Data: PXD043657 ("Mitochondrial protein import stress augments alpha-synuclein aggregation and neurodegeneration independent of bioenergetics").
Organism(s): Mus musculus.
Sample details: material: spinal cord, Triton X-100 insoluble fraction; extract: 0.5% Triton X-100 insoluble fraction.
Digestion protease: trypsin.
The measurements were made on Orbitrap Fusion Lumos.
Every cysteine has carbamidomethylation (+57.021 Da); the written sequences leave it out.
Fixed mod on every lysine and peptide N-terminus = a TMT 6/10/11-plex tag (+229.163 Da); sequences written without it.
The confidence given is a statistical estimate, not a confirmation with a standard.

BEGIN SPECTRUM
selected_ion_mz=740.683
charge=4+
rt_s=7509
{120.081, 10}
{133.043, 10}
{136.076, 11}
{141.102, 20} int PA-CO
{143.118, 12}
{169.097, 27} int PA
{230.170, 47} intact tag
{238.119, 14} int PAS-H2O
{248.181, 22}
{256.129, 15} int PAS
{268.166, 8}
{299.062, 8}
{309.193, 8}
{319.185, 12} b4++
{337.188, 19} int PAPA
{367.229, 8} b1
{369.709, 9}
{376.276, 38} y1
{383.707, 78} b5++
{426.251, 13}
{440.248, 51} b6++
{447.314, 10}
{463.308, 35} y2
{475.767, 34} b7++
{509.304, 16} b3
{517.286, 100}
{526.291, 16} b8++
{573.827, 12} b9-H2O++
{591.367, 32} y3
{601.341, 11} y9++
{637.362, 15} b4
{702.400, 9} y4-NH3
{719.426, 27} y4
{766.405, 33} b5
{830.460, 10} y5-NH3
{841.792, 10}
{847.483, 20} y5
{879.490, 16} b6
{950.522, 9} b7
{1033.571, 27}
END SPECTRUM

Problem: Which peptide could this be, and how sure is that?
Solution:
1. HAAQELATLLLSLPAPASVQQQSK, 99%